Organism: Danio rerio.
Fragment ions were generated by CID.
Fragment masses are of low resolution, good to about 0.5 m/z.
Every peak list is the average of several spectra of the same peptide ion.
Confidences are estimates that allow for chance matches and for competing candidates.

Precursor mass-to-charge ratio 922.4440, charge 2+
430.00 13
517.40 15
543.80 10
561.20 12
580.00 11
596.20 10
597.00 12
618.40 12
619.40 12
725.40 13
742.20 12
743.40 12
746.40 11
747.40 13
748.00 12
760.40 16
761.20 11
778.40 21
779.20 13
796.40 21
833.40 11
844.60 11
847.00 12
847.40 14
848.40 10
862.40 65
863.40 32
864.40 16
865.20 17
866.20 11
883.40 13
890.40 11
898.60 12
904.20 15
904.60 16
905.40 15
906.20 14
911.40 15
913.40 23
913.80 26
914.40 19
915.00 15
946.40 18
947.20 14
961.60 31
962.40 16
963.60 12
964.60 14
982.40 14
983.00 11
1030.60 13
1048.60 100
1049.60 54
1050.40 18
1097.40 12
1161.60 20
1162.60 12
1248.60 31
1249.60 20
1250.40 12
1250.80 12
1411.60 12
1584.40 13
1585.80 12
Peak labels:
517.40 y5
596.20 b5
618.40 y6
747.40 y7
778.40 b7-H2O
796.40 b7
862.40 y8
863.40 y8+i
883.40 b8
913.40 parent-H2O²⁺
961.60 y9
962.40 y9+i
982.40 b9
1030.60 y10-H2O
1048.60 y10
1049.60 y10+i
1097.40 b10
1161.60 y11
1162.60 y11+i
1248.60 y12
1249.60 y12+i
Proposed sequence: TDESYSLSVDETSAVLK 0.99
Chemical formula: C78H126N18O33; Calculated mass: 1842.8735 Da; Explained intensity: 49%; Backbone bonds with an ion: 8 of 16; Order taken from the database: T1-Y5, S13-K17